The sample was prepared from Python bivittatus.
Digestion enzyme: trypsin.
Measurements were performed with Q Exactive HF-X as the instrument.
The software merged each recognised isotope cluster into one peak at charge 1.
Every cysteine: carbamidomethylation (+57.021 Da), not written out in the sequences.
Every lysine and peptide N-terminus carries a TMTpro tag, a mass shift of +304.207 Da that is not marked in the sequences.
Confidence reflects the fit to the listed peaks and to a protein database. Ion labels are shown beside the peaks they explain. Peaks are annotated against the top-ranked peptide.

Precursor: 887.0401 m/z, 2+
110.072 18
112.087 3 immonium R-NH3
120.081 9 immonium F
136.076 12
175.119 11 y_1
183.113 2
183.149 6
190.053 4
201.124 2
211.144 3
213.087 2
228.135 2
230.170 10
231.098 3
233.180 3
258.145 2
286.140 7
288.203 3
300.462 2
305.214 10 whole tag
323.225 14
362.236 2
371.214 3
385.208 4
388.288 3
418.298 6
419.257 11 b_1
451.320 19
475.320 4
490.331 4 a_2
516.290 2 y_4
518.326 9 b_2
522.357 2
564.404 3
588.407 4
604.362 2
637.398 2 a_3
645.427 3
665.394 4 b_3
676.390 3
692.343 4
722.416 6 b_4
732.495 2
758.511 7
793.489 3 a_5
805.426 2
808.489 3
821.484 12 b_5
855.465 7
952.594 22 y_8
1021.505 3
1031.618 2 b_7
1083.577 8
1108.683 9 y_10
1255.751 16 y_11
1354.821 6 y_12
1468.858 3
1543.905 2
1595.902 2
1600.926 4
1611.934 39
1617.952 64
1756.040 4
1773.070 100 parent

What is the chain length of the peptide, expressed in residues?
Length: 13 residues.

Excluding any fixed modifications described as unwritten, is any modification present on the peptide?
No, nothing to report.

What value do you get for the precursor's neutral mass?
Taking the proton mass 1.00728 off the m/z and then multiplying by 2 gives 1772.066 Da.

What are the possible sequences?
NVFGVPLLLNVQR
ID confidence: confident, 99%

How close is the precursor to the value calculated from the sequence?
Theoretical m/z 887.0389; mass error +1.3 ppm.

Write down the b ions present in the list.
b1, b2, b3, b4, b5 and b7.

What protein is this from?
Rho GTPase-activating protein 7-like isoform X1 (LOC103066828, A0A9F3VZN6), residues 644 to 656.

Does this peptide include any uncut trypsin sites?
Missed cleavages: none.